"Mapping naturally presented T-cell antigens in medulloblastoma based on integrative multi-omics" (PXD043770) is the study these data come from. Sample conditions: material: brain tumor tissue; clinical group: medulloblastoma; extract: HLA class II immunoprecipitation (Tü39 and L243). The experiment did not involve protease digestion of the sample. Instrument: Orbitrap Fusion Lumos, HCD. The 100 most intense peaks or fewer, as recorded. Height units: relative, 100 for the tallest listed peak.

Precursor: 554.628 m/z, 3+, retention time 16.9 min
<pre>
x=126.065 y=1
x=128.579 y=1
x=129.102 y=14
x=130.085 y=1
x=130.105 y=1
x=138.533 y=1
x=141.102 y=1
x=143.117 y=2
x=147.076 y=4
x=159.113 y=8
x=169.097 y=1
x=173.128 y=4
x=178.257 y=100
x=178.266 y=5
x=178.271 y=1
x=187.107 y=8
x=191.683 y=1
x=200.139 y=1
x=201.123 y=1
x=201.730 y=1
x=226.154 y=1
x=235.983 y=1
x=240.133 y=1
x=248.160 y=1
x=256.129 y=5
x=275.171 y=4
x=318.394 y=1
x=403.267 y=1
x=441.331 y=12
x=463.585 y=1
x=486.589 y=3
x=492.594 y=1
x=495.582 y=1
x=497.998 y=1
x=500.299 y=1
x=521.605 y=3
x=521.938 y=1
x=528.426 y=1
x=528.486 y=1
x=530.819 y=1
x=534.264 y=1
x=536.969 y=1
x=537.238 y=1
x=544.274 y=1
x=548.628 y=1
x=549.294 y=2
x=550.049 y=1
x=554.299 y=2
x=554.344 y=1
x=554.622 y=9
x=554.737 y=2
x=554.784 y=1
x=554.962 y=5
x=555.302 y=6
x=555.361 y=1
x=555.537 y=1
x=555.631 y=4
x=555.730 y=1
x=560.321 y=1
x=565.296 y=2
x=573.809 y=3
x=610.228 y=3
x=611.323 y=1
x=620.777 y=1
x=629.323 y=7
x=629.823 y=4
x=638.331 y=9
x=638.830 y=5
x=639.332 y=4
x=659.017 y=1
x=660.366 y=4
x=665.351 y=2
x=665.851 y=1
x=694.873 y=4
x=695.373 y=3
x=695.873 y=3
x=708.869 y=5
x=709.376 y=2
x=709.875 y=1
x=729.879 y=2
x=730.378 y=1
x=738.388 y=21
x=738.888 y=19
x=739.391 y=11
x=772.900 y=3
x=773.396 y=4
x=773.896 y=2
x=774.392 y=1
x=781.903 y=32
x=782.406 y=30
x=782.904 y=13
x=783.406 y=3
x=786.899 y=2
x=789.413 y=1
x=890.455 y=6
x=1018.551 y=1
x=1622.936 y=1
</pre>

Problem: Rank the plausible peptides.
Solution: VSSIEQKTEGAEKKQ
Estimated confidence: high
Lower-ranked matches: nothing close

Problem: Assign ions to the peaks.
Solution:
147.076,y1
275.171,y2
403.267,y3
660.366,y6
789.413,y7
890.455,y8
1018.551,y9
573.809,y10++
638.331,y11++
694.873,y12++
463.585,y12+++
738.388,y13++
492.594,y13+++
781.903,y14++
521.605,y14+++
187.107,b2
565.296,y10-NH3++
629.323,y11-H2O++
729.879,y13-NH3++
772.900,y14-H2O++
773.396,y14-NH3++
169.097,b2-H2O
256.129,b3-H2O
159.113,a2
548.628,precursor-H2O+++
173.128,internal SI-CO
201.123,internal SI
521.938,y14+++ iso1
629.823,y11-H2O++ iso1
638.830,y11++ iso1
639.332,y11++ iso2
695.373,y12++ iso1
695.873,y12++ iso2
730.378,y13-NH3++ iso1
738.888,y13++ iso1
739.391,y13++ iso2
773.896,y14-NH3++ iso1
774.392,y14-NH3++ iso2
782.406,y14++ iso1
782.904,y14++ iso2
783.406,y14++ iso3